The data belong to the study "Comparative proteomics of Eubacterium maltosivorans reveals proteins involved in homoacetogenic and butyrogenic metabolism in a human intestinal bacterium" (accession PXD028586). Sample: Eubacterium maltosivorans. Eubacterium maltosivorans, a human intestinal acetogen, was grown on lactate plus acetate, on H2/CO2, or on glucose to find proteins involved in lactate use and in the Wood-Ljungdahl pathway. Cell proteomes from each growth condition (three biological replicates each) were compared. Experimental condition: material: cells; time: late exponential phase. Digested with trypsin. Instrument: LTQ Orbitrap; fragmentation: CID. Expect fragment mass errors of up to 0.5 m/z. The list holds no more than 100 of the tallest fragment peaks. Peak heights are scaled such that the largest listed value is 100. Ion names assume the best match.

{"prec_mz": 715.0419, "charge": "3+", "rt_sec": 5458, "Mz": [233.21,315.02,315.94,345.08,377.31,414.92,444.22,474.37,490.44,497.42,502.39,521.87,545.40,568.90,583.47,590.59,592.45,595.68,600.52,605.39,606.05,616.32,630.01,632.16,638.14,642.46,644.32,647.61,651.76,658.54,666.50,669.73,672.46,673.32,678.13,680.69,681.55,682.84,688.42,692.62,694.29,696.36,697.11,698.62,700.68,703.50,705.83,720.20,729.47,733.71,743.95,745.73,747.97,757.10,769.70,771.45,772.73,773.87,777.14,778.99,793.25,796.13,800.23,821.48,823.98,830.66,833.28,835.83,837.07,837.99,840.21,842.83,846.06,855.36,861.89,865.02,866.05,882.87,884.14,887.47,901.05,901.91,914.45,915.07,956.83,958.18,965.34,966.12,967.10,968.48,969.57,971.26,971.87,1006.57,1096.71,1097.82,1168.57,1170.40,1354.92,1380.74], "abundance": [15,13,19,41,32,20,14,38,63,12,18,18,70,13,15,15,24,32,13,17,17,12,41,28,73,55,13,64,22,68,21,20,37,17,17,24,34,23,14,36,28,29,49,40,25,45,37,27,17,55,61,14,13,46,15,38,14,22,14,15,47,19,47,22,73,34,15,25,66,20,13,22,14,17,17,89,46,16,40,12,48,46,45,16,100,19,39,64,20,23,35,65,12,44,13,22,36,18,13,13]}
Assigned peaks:
345.08 y3
474.37 y4
545.40 y5
658.54 y6
771.45 y7
757.10 y13²⁺
821.48 y14²⁺
865.02 y15²⁺
914.45 y16²⁺
971.26 y17²⁺
681.55 y18³⁺
502.39 b5
800.23 b14²⁺
835.83 b15²⁺
600.52 b16³⁺
956.83 b17²⁺
638.14 b17³⁺
Possible identities:
* TTIVSEKHEM[Oxidation]EALLAELGR (secure, 99%)
Elemental formula: C91H155N25O32S
Share of listed intensity explained: 27%
Species: Eubacterium maltosivorans